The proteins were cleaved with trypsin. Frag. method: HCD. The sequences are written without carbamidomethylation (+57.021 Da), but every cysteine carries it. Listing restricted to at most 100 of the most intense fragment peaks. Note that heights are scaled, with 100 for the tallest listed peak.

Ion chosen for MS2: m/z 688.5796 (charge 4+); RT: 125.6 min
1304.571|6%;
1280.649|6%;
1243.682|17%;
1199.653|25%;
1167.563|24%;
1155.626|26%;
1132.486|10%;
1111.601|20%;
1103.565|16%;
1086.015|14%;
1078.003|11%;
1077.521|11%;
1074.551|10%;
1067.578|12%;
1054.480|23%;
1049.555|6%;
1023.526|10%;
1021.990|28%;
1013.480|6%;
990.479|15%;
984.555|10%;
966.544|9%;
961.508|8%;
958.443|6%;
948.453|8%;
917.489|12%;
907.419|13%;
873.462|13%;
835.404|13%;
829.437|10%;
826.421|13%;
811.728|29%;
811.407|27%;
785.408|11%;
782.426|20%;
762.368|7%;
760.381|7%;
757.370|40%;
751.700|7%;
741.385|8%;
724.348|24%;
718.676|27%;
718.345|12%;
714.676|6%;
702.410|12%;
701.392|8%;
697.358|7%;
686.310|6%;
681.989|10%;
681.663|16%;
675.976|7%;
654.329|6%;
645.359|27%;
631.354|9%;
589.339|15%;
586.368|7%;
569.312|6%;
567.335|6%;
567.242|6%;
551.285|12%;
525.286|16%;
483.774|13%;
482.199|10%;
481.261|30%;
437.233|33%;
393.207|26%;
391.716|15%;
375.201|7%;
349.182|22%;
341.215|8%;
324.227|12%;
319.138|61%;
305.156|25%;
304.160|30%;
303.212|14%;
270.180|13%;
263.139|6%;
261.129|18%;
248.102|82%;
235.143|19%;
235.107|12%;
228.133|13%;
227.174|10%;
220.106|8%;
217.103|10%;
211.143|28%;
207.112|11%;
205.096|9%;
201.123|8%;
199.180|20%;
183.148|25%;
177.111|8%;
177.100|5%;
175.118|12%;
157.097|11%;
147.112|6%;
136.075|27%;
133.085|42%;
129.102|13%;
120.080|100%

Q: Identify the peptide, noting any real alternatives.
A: {"(carb)-GFAYVQFEDVRDAEDALHNLDRK": "near certain, 99%"}

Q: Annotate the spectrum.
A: 147.11 = y1; 303.21 = y2; 645.36 = y5; 782.43 = y6; 391.72 = y6^2; 966.54 = y8; 483.77 = y8^2; 826.42 = y14^2; 551.29 = y14^3; 948.45 = y16^2; 1021.99 = y17^2; 681.66 = y17^3; 1086.02 = y18^2; 724.35 = y18^3; 757.37 = y19^3; 811.73 = y20^3; 835.40 = y21^3; 248.10 = b2; 319.14 = b3; 482.20 = b4; 129.10 = y1-H2O; 1013.48 = y17-NH3^2; 220.11 = a2; 375.20 = int VQF; 120.08 = F immonium; 136.08 = Y immonium

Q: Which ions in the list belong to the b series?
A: b2, b3 and b4.

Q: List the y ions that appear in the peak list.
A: y1, y2, y5, y6, y8, y14, y16, y17, y18, y19, y20 and y21.

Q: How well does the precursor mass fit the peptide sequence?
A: We calculate m/z 688.5835, so the error is -5.6 ppm.